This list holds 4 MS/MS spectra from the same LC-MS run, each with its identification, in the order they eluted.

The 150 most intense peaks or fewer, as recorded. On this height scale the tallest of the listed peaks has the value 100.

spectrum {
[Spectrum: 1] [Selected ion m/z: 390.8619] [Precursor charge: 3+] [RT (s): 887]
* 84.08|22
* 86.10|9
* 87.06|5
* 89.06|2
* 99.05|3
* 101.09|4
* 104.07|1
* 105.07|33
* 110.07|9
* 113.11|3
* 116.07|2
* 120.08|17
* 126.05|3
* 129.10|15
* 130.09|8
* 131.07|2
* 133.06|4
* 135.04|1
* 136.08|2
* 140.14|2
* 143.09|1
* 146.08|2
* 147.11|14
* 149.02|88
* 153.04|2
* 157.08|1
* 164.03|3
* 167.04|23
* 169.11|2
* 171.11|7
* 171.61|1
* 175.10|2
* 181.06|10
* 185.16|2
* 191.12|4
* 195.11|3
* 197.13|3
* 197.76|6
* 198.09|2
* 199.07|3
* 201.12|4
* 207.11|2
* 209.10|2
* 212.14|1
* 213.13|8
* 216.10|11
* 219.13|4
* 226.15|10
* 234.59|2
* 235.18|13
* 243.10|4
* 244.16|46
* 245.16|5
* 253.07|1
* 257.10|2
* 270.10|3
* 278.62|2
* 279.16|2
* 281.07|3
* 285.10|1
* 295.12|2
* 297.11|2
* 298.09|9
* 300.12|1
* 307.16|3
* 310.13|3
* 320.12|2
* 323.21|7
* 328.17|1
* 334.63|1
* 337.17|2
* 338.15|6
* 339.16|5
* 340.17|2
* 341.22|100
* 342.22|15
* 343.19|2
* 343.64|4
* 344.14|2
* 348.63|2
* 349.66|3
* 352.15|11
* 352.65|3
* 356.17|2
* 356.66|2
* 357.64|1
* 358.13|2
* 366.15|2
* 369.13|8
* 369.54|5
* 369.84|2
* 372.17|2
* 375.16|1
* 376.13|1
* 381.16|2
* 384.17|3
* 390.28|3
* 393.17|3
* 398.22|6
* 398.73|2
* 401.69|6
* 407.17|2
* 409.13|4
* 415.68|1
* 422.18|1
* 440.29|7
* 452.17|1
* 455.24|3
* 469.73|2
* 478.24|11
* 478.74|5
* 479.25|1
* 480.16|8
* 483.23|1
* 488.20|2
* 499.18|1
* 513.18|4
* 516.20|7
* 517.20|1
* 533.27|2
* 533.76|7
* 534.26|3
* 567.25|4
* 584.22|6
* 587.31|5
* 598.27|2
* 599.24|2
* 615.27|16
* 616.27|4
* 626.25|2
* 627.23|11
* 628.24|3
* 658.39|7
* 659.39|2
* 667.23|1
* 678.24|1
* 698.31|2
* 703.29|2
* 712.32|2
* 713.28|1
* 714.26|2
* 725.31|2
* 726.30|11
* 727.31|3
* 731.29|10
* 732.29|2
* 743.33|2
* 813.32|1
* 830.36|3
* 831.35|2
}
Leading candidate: SQC[+57.0215]HAFVPPK
Estimated confidence: 99%
Molecular formula: C52H79N15O14S
Calculated mass: 1169.5652 Da
Bonds covered: 8 of 9
Cleavage: one end was not made by the enzyme
Order not shown by the fragments: S1-Q2
Peak labels: [(110.07, "imm H"), (120.08, "imm F"), (130.09, "y1-NH3"), (147.11, "y1"), (198.09, "b2-H2O"), (199.07, "b2-NH3"), (216.10, "b2"), (226.15, "y2-H2O"), (244.16, "y2"), (257.10, "b4 2+"), (323.21, "y3-H2O"), (341.22, "y3"), (342.22, "y3 isotope"), (356.17, "internal HAF"), (357.64, "b6-NH3 2+"), (366.15, "b6 2+"), (369.13, "internal C[+57.0215]HA"), (376.13, "b3"), (407.17, "b7-NH3 2+"), (415.68, "b7 2+"), (440.29, "y4"), (455.24, "internal HAFV"), (469.73, "y8-NH3 2+"), (478.24, "y8 2+"), (478.74, "y8 2+ isotope"), (479.25, "y8 2+ 2nd isotope"), (513.18, "b4"), (516.20, "internal C[+57.0215]HAF"), (517.20, "internal C[+57.0215]HAF isotope"), (533.76, "y9-NH3 2+"), (534.26, "y9-NH3 2+ isotope"), (584.22, "b5"), (658.39, "y6"), (713.28, "b6-H2O"), (714.26, "b6-NH3"), (731.29, "b6"), (732.29, "b6 isotope"), (830.36, "b7")]

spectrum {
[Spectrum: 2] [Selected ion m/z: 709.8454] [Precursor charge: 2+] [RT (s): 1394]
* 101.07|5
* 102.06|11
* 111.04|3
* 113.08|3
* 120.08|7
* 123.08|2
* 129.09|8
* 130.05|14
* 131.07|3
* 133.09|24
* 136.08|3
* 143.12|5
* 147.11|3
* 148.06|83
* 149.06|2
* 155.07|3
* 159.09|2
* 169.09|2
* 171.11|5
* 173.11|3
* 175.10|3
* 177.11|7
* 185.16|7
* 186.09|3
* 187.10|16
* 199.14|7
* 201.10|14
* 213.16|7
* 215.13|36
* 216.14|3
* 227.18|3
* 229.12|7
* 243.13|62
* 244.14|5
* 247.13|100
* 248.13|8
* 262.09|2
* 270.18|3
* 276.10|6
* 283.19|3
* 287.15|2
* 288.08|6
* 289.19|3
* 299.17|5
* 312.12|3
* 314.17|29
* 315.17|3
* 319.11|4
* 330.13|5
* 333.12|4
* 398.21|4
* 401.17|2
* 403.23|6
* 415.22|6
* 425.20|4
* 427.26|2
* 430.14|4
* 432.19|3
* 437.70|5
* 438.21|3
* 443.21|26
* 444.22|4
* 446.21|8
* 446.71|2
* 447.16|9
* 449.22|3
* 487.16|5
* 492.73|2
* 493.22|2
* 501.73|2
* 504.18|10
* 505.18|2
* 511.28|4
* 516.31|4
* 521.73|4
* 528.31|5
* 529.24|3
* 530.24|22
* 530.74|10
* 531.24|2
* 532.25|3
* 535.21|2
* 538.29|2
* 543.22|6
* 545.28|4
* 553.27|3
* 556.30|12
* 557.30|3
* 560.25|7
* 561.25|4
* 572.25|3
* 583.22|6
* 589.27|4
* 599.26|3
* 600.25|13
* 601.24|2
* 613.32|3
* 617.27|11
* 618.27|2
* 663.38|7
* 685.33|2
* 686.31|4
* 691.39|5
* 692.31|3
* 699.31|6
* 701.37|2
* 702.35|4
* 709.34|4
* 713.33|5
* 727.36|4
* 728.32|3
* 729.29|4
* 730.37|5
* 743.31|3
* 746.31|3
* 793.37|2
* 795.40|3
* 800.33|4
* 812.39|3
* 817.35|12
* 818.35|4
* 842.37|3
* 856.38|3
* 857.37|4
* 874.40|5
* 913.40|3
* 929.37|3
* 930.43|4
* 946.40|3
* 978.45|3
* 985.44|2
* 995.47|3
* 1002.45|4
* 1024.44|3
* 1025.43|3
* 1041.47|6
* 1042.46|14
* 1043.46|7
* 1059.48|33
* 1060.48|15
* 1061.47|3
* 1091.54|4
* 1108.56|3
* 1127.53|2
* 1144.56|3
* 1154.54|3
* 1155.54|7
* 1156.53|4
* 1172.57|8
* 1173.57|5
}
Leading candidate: LEAELGNM[+15.9949]QGLVE
Estimated confidence: 99%
Molecular formula: C59H99N15O23S
Calculated mass: 1417.6759 Da
Bonds covered: 11 of 12
Cleavage: one end was not made by the enzyme
Order not shown by the fragments: L1-E2
Peak labels: [(102.06, "imm E"), (143.12, "internal LG-CO"), (148.06, "y1"), (149.06, "y1 isotope"), (171.11, "internal LG"), (185.16, "internal LV-CO"), (186.09, "internal QG"), (213.16, "internal LV"), (243.13, "b2"), (244.14, "b2 isotope"), (247.13, "y2"), (248.13, "y2 isotope"), (262.09, "internal NM[+15.9949]"), (270.18, "internal GLV"), (276.10, "internal M[+15.9949]Q"), (299.17, "internal QGL"), (312.12, "internal EAE-H2O"), (314.17, "b3"), (315.17, "b3 isotope"), (319.11, "internal GNM[+15.9949]"), (330.13, "internal EAE"), (333.12, "internal M[+15.9949]QG"), (415.22, "a4"), (425.20, "b4-H2O"), (432.19, "internal LGNM[+15.9949]"), (443.21, "b4"), (444.22, "b4 isotope"), (538.29, "b5-H2O"), (556.30, "b5"), (557.30, "b5 isotope"), (613.32, "b6"), (727.36, "b7"), (856.38, "b8-H2O"), (857.37, "b8-NH3"), (874.40, "b8"), (985.44, "b9-NH3"), (1002.45, "b9"), (1041.47, "b10-H2O"), (1042.46, "b10-NH3"), (1043.46, "b10-NH3 isotope"), (1059.48, "b10"), (1060.48, "b10 isotope"), (1061.47, "b10 2nd isotope"), (1154.54, "b11-H2O"), (1155.54, "b11-NH3"), (1156.53, "b11-NH3 isotope"), (1172.57, "b11"), (1173.57, "b11 isotope")]

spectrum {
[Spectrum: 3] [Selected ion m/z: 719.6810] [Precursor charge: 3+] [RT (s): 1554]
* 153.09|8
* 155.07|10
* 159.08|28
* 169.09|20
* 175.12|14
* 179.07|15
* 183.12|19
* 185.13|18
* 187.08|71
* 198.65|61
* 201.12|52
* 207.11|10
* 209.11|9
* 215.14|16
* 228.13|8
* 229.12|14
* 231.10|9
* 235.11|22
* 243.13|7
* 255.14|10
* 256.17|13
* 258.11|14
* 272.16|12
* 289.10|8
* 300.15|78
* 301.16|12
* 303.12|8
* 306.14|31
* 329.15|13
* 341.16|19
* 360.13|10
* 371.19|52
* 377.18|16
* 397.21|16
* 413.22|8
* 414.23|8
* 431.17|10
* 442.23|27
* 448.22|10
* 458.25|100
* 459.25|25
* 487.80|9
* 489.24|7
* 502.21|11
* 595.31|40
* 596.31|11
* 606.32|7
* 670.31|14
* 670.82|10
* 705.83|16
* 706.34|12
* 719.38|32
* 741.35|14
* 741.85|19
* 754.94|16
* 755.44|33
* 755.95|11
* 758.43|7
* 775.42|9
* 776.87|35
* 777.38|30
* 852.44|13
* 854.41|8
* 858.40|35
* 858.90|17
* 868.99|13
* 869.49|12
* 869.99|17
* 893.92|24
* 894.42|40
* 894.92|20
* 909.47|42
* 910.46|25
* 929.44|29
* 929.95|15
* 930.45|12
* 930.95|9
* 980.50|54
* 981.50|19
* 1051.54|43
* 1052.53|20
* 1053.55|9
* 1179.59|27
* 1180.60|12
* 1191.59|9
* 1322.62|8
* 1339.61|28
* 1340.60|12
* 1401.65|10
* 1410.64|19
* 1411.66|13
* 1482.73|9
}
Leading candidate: DALAAYAAAC[+57.0215]QAAGGTVHPWR
Estimated confidence: 99%
Molecular formula: C94H141N29O28S
Calculated mass: 2156.0222 Da
Bonds covered: 15 of 20
Cleavage: one end was not made by the enzyme
Order not shown by the fragments: D1-L3, G15-V17, P19-W20
Peak labels: [(175.12, "y1"), (185.13, "internal AL"), (201.12, "internal TV"), (235.11, "internal AY"), (256.17, "internal ALA"), (272.16, "a3"), (289.10, "internal C[+57.0215]Q"), (300.15, "b3"), (301.16, "b3 isotope"), (306.14, "internal AAY"), (360.13, "internal AC[+57.0215]Q"), (371.19, "b4"), (377.18, "internal AAYA"), (414.23, "a5"), (431.17, "internal AAC[+57.0215]Q"), (442.23, "b5"), (458.25, "y3"), (459.25, "y3 isotope"), (595.31, "y4"), (596.31, "y4 isotope"), (670.31, "y12 2+"), (670.82, "y12 2+ isotope"), (705.83, "y13 2+"), (706.34, "y13 2+ isotope"), (741.35, "y14 2+"), (741.85, "y14 2+ isotope"), (776.87, "y15 2+"), (777.38, "y15 2+ isotope"), (852.44, "y7"), (858.40, "y16 2+"), (858.90, "y16 2+ isotope"), (893.92, "y17 2+"), (894.42, "y17 2+ isotope"), (894.92, "y17 2+ 2nd isotope"), (909.47, "y8"), (910.46, "y8 isotope"), (929.44, "y18 2+"), (980.50, "y9"), (981.50, "y9 isotope"), (1051.54, "y10"), (1179.59, "y11"), (1180.60, "y11 isotope"), (1322.62, "y12-NH3"), (1339.61, "y12"), (1410.64, "y13")]

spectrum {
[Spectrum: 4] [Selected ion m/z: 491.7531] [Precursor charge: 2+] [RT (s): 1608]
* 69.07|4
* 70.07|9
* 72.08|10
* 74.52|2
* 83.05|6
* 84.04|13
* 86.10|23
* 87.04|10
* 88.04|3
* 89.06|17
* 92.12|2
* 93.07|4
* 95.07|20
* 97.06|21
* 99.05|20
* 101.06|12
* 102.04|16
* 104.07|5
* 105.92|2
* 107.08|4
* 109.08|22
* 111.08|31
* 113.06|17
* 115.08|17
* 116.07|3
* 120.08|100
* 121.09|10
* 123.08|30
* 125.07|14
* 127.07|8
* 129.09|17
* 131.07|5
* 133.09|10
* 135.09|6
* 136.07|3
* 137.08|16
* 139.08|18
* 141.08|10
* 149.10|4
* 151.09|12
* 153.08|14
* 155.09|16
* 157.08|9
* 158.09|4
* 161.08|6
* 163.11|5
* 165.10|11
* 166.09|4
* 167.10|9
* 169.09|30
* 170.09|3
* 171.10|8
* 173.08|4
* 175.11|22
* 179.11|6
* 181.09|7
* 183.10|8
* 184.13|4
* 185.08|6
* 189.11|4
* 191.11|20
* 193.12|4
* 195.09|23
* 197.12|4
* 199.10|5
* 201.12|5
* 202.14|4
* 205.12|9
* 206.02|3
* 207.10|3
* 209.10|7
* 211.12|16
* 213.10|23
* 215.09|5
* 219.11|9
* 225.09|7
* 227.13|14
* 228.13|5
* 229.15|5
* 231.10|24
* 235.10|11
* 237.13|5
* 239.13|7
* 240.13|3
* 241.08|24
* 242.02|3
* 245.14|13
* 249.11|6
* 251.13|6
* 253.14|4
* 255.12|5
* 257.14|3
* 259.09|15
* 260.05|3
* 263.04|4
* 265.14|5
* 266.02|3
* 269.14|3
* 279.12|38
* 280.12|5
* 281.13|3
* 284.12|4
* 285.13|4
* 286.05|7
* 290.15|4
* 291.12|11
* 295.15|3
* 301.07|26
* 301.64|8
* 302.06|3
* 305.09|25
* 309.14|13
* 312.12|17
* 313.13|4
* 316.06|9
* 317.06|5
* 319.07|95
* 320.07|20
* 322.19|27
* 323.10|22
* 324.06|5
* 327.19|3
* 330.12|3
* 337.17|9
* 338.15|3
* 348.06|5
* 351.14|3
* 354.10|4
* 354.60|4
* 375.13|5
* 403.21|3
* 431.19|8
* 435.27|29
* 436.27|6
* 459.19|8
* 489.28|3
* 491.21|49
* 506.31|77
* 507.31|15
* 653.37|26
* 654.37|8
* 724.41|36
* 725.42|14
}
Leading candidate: EEAFAIFR
Estimated confidence: 99%
Molecular formula: C46H67N11O13
Calculated mass: 981.4920 Da
Bonds covered: 5 of 7
Cleavage: one end was not made by the enzyme
Order not shown by the fragments: F7-R8
Peak labels: [(84.04, "imm E-H2O"), (86.10, "imm L/I"), (120.08, "imm F"), (158.09, "y1-NH3"), (231.10, "a2"), (241.08, "b2-H2O"), (259.09, "b2"), (290.15, "internal AFA"), (312.12, "b3-H2O"), (322.19, "y2"), (327.19, "y5 2+"), (330.12, "b3"), (435.27, "y3"), (436.27, "y3 isotope"), (459.19, "b4-H2O"), (489.28, "y4-NH3"), (506.31, "y4"), (507.31, "y4 isotope"), (653.37, "y5"), (654.37, "y5 isotope"), (724.41, "y6"), (725.42, "y6 isotope")]

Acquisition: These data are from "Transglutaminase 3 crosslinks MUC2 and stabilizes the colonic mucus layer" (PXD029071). The sample was prepared from Mus musculus. The study asks whether transglutaminase 3 (TGM3) cross-links the MUC2 mucin and stabilizes the colonic mucus layer. Colonic mucus from wild-type and Tgm3 knockout mice was separated by composite agarose-PAGE, and MUC2 bands were excised and analysed by LC-MS/MS to characterise the mucin. Colonic mucus scraped, reduced, separated by composite agarose-PAGE, Alcian Blue stained; MUC2 bands excised, reduced/alkylated, in-gel digested with trypsin then AspN, C18 stage-tip desalted; LC-MS/MS on Q Exactive HF. The sample: strain: C57BL/6N; material: colonic mucus, MUC2 gel band; genotype: wild type. Enzymatic digestion was performed using trypsin. Instrument: Q Exactive HF.